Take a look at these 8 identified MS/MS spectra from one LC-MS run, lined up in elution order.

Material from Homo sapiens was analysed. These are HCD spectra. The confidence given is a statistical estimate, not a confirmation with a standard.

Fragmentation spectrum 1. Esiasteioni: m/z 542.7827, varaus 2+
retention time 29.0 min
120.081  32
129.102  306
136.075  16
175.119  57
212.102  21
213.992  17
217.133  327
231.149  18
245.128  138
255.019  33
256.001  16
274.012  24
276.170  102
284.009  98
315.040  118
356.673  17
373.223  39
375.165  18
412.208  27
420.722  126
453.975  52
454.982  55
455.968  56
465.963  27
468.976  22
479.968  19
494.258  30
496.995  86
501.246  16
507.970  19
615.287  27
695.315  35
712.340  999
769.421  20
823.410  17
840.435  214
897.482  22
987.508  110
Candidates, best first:
* PFKPNYYR (prob. 0.99)
Modifications: none | Precursor mass error: +0.6 ppm | Cleavages seen: 6 of 7
Explained peaks: 175.119 -> y1 +R | 501.246 -> y3 +YY | 615.287 -> y4 +N | 712.340 -> y5 +P | 356.673 -> y5^2+ | 840.435 -> y6 +K | 420.722 -> y6^2+ | 987.508 -> y7 +F | 494.258 -> y7^2+ | 245.128 -> b2 +PF | 373.223 -> b3 +K | 695.315 -> y5-NH3 | 823.410 -> y6-NH3 | 412.208 -> y6-NH3^2+ | 217.133 -> a2 | 212.102 -> int. PN | 276.170 -> int. FK | 375.165 -> int. PNY | 120.081 -> imm. F | 136.075 -> imm. Y

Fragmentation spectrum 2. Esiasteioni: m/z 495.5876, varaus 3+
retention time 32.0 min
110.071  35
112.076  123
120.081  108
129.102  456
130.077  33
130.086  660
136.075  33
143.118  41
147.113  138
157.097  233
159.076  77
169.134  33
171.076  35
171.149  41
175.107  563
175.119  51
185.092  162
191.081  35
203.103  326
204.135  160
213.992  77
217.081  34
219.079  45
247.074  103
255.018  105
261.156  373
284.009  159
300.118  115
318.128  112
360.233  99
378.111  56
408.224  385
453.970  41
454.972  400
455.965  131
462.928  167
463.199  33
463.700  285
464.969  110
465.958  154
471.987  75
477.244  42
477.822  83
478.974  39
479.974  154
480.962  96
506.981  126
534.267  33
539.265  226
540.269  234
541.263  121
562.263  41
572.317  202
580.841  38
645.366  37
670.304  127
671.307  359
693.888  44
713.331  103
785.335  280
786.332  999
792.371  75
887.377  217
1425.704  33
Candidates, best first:
* [+43.0058]-GLKRTTDMMFGGK (prob. 0.90)
Modifications: carbamylation on the N-terminus | Precursor mass error: +9.0 ppm | Cleavages seen: 7 of 12 | Organism: Homo sapiens
Explained peaks: 147.113 -> y1 +K | 204.135 -> y2 +G | 261.156 -> y3 +G | 408.224 -> y4 +F | 539.265 -> y5 +M | 670.304 -> y6 +M | 785.335 -> y7 +D | 129.102 -> y1-H2O | 130.086 -> y1-NH3 | 300.118 -> int. TTD-H2O | 318.128 -> int. TTD | 120.081 -> imm. F

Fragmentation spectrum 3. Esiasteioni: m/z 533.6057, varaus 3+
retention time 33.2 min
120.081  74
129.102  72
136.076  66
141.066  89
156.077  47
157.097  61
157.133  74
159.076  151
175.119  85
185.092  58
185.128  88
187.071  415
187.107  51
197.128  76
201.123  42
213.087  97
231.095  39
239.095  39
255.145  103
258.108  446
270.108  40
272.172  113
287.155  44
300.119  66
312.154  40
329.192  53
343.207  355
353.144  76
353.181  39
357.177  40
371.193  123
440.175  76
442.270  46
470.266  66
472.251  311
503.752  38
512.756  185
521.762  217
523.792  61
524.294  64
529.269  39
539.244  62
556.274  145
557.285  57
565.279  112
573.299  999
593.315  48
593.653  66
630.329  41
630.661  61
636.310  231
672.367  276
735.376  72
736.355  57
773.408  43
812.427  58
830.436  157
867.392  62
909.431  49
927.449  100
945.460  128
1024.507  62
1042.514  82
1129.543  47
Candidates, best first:
* GEALVSPDGTVTEAPR (prob. 0.99)
Modifications: none | Precursor mass error: +0.3 ppm | Cleavages seen: 14 of 15 | Organism: Homo sapiens
Explained peaks: 175.119 -> y1 +R | 272.172 -> y2 +P | 343.207 -> y3 +A | 472.251 -> y4 +E | 573.299 -> y5 +T | 287.155 -> y5^2+ | 672.367 -> y6 +V | 773.408 -> y7 +T | 830.436 -> y8 +G | 945.460 -> y9 +D | 1042.514 -> y10 +P | 521.762 -> y10^2+ | 1129.543 -> y11 +S | 565.279 -> y11^2+ | 187.071 -> b2 +GE | 258.108 -> b3 +A | 371.193 -> b4 +L | 470.266 -> b5 +V | 927.449 -> b10 | 255.145 -> y2-NH3 | 556.274 -> y5-NH3 | 812.427 -> y8-H2O | 1024.507 -> y10-H2O | 512.756 -> y10-H2O^2+ | 353.181 -> b4-H2O | 909.431 -> b10-H2O | 159.076 -> a2 | 157.097 -> int. SP-CO | 157.133 -> int. AL-CO | 185.092 -> int. SP | 185.128 -> int. AL | 187.107 -> int. VS | 201.123 -> int. TV | 213.087 -> int. PD | 270.108 -> int. PDG | 300.119 -> int. SPD

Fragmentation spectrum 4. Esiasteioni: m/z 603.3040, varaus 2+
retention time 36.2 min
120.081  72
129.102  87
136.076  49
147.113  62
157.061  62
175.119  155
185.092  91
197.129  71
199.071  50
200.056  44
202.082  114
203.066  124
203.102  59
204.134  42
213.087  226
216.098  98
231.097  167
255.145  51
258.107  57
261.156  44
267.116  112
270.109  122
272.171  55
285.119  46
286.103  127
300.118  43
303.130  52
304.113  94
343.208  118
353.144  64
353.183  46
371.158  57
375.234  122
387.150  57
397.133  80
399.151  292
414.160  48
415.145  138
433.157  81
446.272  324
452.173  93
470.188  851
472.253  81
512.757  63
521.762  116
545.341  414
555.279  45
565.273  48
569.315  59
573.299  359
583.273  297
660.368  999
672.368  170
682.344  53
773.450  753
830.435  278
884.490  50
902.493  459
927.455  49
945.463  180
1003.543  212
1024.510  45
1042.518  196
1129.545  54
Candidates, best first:
* SN[+0.9840]TEIDVASLR (prob. 0.99)
Modifications: deamidation on N2 | Precursor mass error: -0.1 ppm | Cleavages seen: 8 of 10 | Organism: Homo sapiens
Explained peaks: 175.119 -> y1 +R | 375.234 -> y3 +SL | 446.272 -> y4 +A | 545.341 -> y5 +V | 660.368 -> y6 +D | 773.450 -> y7 +I | 902.493 -> y8 +E | 1003.543 -> y9 +T | 203.066 -> b2 +SN[+0.9840] | 304.113 -> b3 +T | 433.157 -> b4 +E | 884.490 -> y8-H2O | 286.103 -> b3-H2O | 415.145 -> b4-H2O | 203.102 -> int. TE-CO | 213.087 -> int. TE-H2O | 231.097 -> int. TE

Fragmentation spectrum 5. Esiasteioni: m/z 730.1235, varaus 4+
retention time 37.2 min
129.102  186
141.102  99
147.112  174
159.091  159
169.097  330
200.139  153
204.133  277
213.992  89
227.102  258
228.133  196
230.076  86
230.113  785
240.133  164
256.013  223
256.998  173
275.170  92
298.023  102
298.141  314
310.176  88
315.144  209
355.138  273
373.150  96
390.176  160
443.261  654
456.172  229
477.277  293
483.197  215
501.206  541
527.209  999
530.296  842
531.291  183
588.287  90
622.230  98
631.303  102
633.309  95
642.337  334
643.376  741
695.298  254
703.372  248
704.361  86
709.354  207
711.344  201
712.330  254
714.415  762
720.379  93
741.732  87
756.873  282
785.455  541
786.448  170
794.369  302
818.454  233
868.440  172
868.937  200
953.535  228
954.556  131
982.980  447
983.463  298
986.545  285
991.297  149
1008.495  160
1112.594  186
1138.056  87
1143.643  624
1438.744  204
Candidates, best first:
* GGDPEAPAPAAERPPVPGPGSGPAAALSPAAGK (prob. 0.90)
Modifications: none | Precursor mass error: -2.8 ppm | Cleavages seen: 14 of 32 | Organism: Homo sapiens
Explained peaks: 147.112 -> y1 +K | 204.133 -> y2 +G | 275.170 -> y3 +A | 443.261 -> y5 +PA | 530.296 -> y6 +S | 643.376 -> y7 +L | 714.415 -> y8 +A | 785.455 -> y9 +A | 953.535 -> y11 +PA | 477.277 -> y11^2+ | 703.372 -> y17^2+ | 741.732 -> y25^3+ | 230.076 -> b3 +GGD | 456.172 -> b5 +PE | 527.209 -> b6 +A | 695.298 -> b8 +PA | 756.873 -> b16^2+ | 982.980 -> b22^2+ | 1138.056 -> b26^2+ | 129.102 -> y1-H2O | 141.102 -> int. AP-CO | 169.097 -> int. AP | 227.102 -> int. PE | 240.133 -> int. APA | 298.141 -> int. PEA

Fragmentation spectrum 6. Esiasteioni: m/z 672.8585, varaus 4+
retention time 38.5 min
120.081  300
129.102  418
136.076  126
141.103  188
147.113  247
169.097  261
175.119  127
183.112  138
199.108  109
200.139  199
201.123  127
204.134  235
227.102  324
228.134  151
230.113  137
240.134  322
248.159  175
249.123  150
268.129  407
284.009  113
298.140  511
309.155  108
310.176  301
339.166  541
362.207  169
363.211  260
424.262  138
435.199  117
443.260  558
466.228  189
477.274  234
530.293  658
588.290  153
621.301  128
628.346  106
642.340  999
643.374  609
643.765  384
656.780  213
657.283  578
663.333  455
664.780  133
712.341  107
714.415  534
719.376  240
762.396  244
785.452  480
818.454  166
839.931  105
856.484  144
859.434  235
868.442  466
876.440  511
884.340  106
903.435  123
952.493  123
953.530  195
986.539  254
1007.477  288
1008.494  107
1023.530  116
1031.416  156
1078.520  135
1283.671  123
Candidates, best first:
* PEAPAPAAERPPVPGPGSGPAAALSPAAGK (prob. 0.99)
Modifications: none | Precursor mass error: +0.7 ppm | Cleavages seen: 15 of 29 | Organism: Homo sapiens
Explained peaks: 147.113 -> y1 +K | 204.134 -> y2 +G | 443.260 -> y5 +PAA | 530.293 -> y6 +S | 643.374 -> y7 +L | 714.415 -> y8 +A | 785.452 -> y9 +A | 856.484 -> y10 +A | 477.274 -> y11^2+ +P | 227.102 -> b2 +PE | 298.140 -> b3 +A | 466.228 -> b5 +PA | 1283.671 -> b13 | 642.340 -> b13^2+ | 719.376 -> b15^2+ +PG | 839.931 -> b18^2+ +PGS | 868.442 -> b19^2+ +G | 952.493 -> b21^2+ +PA | 1023.530 -> b23^2+ +AA | 129.102 -> y1-H2O | 859.434 -> b19-H2O^2+ | 199.108 -> a2 | 141.103 -> int. AP-CO | 169.097 -> int. AP | 183.112 -> int. LS-H2O | 201.123 -> int. LS | 240.134 -> int. APA | 309.155 -> int. PGPG

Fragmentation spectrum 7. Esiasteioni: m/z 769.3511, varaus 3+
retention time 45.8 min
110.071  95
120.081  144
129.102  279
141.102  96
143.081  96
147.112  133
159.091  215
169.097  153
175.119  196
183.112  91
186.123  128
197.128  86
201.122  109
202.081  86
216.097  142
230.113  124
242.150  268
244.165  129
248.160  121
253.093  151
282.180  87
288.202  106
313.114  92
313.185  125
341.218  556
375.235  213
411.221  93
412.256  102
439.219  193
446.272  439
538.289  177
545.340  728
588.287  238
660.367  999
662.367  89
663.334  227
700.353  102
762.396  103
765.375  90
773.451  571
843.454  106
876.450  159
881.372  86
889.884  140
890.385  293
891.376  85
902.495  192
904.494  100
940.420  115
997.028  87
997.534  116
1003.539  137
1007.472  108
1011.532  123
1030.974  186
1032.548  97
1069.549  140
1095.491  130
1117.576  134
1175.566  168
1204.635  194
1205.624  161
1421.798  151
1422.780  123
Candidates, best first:
* [+43.0058]-SC[+57.0215]IVC[+57.0215]NMGHSNTEIDVASLR (prob. 0.99)
Modifications: carbamylation on the N-terminus, carbamidomethylation on C2 and carbamidomethylation on C5 | Precursor mass error: +2.8 ppm | Cleavages seen: 11 of 19 | Organism: Homo sapiens
Explained peaks: 175.119 -> y1 +R | 288.202 -> y2 +L | 375.235 -> y3 +S | 446.272 -> y4 +A | 545.340 -> y5 +V | 660.367 -> y6 +D | 773.451 -> y7 +I | 902.495 -> y8 +E | 1003.539 -> y9 +T | 1117.576 -> y10 +N | 765.375 -> y14^2+ | 110.071 -> imm. H

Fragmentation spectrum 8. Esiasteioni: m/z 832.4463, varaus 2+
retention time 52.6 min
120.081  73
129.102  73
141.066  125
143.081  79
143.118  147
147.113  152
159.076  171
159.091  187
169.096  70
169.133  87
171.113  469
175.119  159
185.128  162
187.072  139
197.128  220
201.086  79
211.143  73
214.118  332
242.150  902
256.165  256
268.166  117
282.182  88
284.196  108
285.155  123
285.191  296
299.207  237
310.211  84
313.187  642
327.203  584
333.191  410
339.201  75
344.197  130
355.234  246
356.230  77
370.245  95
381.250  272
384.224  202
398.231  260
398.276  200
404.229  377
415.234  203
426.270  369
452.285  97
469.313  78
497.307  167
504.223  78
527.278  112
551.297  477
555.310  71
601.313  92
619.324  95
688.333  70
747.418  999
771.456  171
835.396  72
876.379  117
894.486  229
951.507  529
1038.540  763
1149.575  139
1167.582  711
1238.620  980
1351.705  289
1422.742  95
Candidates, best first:
* VAAALAESGFPVFAWK (prob. 0.99)
Modifications: none | Precursor mass error: +0.6 ppm | Cleavages seen: 13 of 15 | Organism: Homo sapiens
Explained peaks: 147.113 -> y1 +K | 333.191 -> y2 +W | 404.229 -> y3 +A | 551.297 -> y4 +F | 747.418 -> y6 +PV | 894.486 -> y7 +F | 951.507 -> y8 +G | 1038.540 -> y9 +S | 1167.582 -> y10 +E | 1238.620 -> y11 +A | 1351.705 -> y12 +L | 1422.742 -> y13 +A | 171.113 -> b2 +VA | 242.150 -> b3 +A | 313.187 -> b4 +A | 426.270 -> b5 +L | 497.307 -> b6 +A | 129.102 -> y1-H2O | 1149.575 -> y10-H2O | 143.118 -> a2 | 285.191 -> a4 | 398.276 -> a5 | 469.313 -> a6 | 143.081 -> int. AA | 169.133 -> int. PV-CO | 185.128 -> int. AL | 197.128 -> int. PV | 201.086 -> int. AE | 214.118 -> int. AAA | 256.165 -> int. AAL | 327.203 -> int. AAAL | 344.197 -> int. FPV | 415.234 -> int. PVFA | 601.313 -> int. PVFAW | 120.081 -> imm. F | 159.091 -> imm. W